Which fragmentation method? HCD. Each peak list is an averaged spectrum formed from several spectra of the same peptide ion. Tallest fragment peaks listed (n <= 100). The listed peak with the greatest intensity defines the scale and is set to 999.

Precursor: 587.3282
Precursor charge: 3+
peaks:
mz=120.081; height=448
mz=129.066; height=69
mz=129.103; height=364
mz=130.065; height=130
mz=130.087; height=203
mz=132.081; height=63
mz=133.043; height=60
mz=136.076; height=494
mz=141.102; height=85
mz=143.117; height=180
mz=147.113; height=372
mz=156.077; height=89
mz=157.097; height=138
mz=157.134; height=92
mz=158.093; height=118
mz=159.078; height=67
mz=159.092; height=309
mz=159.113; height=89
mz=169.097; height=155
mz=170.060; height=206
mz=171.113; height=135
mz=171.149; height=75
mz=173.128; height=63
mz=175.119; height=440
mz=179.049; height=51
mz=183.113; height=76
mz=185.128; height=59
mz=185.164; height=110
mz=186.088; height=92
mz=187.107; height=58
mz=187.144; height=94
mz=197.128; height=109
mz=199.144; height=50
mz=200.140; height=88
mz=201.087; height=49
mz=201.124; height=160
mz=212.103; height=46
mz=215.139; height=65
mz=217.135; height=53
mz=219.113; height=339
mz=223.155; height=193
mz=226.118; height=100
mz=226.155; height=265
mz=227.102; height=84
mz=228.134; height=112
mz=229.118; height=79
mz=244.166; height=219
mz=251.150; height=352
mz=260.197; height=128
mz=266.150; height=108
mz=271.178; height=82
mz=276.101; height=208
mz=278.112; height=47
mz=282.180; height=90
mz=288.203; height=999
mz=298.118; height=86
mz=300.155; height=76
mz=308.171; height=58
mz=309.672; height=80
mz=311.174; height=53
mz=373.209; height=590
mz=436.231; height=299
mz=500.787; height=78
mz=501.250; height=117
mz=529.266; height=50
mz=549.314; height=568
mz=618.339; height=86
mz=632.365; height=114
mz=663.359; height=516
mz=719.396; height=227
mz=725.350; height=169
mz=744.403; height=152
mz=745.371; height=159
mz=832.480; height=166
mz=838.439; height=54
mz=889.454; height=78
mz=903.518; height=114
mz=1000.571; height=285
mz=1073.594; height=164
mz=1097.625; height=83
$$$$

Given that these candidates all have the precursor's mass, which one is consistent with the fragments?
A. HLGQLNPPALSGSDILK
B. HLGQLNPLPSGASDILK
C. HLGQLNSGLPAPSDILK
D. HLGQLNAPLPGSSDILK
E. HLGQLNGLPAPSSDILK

A
How many b and y ions match? 15 for A, 11 for B, 9 for C, 10 for D and 9 for E.

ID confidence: almost certain
Labelled peaks: y1 = 147.11, y2 = 260.20, y3 2+ = 187.14, y6 = 632.37, y7 = 719.40, y8 = 832.48, y9 = 903.52, y10 = 1000.57, y10 2+ = 500.79, y11 = 1097.63, b2 = 251.15, b3 = 308.17, b4 = 436.23, b5 = 549.31, b6 = 663.36, y1-H2O = 129.10, y1-NH3 = 130.09, a2 = 223.16, int(PPA) = 266.15, int(PAL) = 282.18